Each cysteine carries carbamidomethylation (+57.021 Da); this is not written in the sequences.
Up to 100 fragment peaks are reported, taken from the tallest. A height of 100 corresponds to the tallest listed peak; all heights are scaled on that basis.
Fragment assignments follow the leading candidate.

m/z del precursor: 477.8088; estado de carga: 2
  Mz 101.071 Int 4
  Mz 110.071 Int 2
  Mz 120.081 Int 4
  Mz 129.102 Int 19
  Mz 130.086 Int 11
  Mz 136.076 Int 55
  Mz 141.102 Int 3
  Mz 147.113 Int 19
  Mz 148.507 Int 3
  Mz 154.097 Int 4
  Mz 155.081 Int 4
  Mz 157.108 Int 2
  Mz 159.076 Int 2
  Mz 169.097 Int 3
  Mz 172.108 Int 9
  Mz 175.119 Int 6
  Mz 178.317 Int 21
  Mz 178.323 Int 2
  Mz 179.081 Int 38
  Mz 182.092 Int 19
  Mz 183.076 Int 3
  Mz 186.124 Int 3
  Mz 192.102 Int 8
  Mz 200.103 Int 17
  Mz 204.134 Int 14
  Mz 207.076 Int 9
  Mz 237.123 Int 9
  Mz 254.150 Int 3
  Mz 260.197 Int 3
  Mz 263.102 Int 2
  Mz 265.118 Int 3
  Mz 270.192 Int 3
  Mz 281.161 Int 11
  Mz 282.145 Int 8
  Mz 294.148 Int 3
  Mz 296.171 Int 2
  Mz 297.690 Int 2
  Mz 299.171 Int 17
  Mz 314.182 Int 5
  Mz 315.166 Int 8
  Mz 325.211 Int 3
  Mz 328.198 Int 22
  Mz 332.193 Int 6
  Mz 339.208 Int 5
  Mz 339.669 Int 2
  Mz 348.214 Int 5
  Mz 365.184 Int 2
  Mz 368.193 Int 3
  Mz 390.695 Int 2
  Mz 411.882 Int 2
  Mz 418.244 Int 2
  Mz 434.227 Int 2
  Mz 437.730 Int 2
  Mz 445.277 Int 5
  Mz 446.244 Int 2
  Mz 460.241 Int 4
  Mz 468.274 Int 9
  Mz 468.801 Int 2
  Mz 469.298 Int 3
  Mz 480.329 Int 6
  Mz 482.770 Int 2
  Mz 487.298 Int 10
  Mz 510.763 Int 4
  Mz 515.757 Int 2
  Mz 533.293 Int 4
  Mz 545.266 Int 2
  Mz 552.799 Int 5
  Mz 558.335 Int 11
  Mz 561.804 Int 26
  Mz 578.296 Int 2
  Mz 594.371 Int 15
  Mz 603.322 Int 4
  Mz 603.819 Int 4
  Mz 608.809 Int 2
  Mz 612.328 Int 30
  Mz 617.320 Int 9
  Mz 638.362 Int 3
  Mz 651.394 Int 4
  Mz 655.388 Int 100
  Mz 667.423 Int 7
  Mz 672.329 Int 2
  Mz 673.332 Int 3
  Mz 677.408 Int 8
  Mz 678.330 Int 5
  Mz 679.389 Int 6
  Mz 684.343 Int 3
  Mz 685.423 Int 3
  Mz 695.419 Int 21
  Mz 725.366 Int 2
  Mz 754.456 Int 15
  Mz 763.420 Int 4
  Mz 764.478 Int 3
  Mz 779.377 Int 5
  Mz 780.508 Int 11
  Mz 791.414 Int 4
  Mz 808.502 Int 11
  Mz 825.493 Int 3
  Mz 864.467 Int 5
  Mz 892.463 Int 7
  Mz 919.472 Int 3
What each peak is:
| m/z | ion |
|---|---|
| 147.113 | y1 |
| 260.197 | y2 |
| 685.423 | y6 |
| 270.192 | b2 |
| 480.329 | b4 |
| 594.371 | b5 |
| 297.690 | b5++ |
| 695.419 | b6 |
| 348.214 | b6++ |
| 808.502 | b7 |
| 129.102 | y1-H2O |
| 130.086 | y1-NH3 |
| 677.408 | b6-H2O |
| 339.208 | b6-H2O++ |
| 667.423 | a6 |
| 780.508 | a7 |
| 468.801 | precursor-H2O++ |
| 469.298 | precursor-NH3++ |
Proposed sequence: RLPLNTLK
Conf.: likely
Close rivals: RLPINTLK - long shot
The I/L forms fit the peaks equally well.
Probably mixed in: QAVPAAQLR, 2+, precursor 477.28. Ions: y1 175.119, b2 200.103, b3 299.171, y4 487.298, y5 558.335, y6 655.388, y7 754.456, y8 825.493

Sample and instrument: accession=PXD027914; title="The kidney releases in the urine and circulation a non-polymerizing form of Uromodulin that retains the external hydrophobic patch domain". Recorded for this sample: organism: Homo sapiens; method: Orbitrap Fusion Lumos, trypsin digest, EThcD. The proteins were cleaved with trypsin. Fragmentation was done with HCD.